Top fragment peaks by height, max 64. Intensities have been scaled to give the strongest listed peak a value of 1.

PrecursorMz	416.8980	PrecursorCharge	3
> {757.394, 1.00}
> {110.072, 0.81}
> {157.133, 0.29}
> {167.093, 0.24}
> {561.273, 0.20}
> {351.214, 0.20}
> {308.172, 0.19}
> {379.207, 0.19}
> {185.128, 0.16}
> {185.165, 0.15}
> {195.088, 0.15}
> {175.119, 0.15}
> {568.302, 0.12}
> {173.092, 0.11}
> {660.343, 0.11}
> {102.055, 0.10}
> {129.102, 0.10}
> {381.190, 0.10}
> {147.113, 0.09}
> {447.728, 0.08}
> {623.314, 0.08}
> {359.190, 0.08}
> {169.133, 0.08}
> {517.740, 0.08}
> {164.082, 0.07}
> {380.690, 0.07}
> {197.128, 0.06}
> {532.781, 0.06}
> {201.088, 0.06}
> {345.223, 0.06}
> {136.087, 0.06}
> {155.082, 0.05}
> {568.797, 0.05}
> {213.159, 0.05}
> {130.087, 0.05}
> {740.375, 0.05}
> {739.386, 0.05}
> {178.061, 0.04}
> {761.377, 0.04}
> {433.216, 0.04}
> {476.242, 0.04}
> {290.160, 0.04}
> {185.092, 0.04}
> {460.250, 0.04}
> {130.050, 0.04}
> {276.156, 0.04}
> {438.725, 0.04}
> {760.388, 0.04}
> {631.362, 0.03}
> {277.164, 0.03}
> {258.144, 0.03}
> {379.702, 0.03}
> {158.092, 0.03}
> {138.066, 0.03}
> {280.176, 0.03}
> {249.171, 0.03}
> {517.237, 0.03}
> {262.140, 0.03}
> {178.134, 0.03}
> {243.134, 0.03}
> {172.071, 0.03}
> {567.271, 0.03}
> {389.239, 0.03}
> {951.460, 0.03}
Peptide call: IALGHPVGASGNR (near certain)
Formula: C53H89N19O16; Calculated monoisotopic mass: 1247.6735 Da; Mass error: -1.0 ppm; Share of listed intensity explained: 64%; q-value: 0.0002; Observed mass: 1247.672 Da
Peaks accounted for:
> {757.394, 1.00} y8
> {110.072, 0.81} immonium H
> {157.133, 0.29} a2
> {167.093, 0.24} int(GH-CO)
> {561.273, 0.20} y6
> {351.214, 0.20} unknown
> {308.172, 0.19} int(LGH)
> {379.207, 0.19} y12(3+)
> {185.128, 0.16} b2
> {185.165, 0.15} unknown
> {195.088, 0.15} int(GH)
> {175.119, 0.15} y1
> {568.302, 0.12} y12(2+)
> {173.092, 0.11} unknown
> {660.343, 0.11} y7
> {102.055, 0.10} unknown
> {129.102, 0.10} unknown
> {381.190, 0.10} unknown
> {147.113, 0.09} unknown
> {447.728, 0.08} y9(2+)
> {623.314, 0.08} unknown
> {359.190, 0.08} unknown
> {169.133, 0.08} int(PV-CO)
> {517.740, 0.08} unknown
> {164.082, 0.07} unknown
> {380.690, 0.07} unknown
> {197.128, 0.06} int(PV)
> {532.781, 0.06} y11(2+)
> {201.088, 0.06} unknown
> {345.223, 0.06} unknown
> {136.087, 0.06} unknown
> {155.082, 0.05} unknown
> {568.797, 0.05} unknown
> {213.159, 0.05} unknown
> {130.087, 0.05} unknown
> {740.375, 0.05} y8-NH3
> {739.386, 0.05} y8-H2O
> {178.061, 0.04} unknown
> {761.377, 0.04} unknown
> {433.216, 0.04} y4
> {476.242, 0.04} y10(2+)
> {290.160, 0.04} unknown
> {185.092, 0.04} unknown
> {460.250, 0.04} unknown
> {130.050, 0.04} unknown
> {276.156, 0.04} unknown
> {438.725, 0.04} y9-H2O(2+)
> {760.388, 0.04} unknown
> {631.362, 0.03} unknown
> {277.164, 0.03} unknown
> {258.144, 0.03} unknown
> {379.702, 0.03} unknown
> {158.092, 0.03} y1-NH3
> {138.066, 0.03} unknown
> {280.176, 0.03} unknown
> {249.171, 0.03} unknown
> {517.237, 0.03} unknown
> {262.140, 0.03} unknown
> {178.134, 0.03} unknown
> {243.134, 0.03} unknown
> {172.071, 0.03} int(GN)
> {567.271, 0.03} unknown
> {389.239, 0.03} unknown
> {951.460, 0.03} unknown

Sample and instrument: Digestion was done with trypsin. The spectra come from Q Exactive HF, and fragmentation was by HCD.